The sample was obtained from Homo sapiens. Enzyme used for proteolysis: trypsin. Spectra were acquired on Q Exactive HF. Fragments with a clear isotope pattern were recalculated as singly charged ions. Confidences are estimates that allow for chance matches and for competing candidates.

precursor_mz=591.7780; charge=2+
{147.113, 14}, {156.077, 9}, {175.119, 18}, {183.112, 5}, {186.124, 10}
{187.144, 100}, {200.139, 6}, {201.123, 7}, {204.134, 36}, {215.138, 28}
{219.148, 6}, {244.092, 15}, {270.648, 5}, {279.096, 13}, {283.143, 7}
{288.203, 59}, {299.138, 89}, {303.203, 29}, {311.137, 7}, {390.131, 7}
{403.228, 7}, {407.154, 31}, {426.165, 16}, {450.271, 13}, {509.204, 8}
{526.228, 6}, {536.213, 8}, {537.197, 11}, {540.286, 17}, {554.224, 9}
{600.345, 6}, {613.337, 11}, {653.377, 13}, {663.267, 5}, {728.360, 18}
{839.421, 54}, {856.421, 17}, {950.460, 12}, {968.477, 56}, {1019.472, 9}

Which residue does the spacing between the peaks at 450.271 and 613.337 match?
The peaks are 163.066 apart, matching tyrosine (Y) with residue mass 163.063.

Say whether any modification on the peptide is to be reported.
None.

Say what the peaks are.
* 147.113 = y1 +K
* 204.134 = y2 +G
* 303.203 = y3 +V
* 450.271 = y4 +F
* 613.337 = y5 +Y
* 728.360 = y6 +D
* 856.421 = y7 +Q
* 1019.472 = y8 +Y
* 186.124 = y2-18
* 299.138 = a2
* 407.154 = internal YQD
* 426.165 = internal DYF
* 554.224 = internal QDYF

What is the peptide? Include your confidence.
* YYQDYFVGK (99%)

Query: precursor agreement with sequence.
m/z calculated: 591.7769. Resulting error: +1.8 ppm.

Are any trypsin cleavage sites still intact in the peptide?
None.

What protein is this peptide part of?
Signal-induced proliferation-associated 1-like protein 3 (SIPA1L3, O60292), residues 503 to 511.

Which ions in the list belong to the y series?
y1, y2, y3, y4, y5, y6, y7 and y8.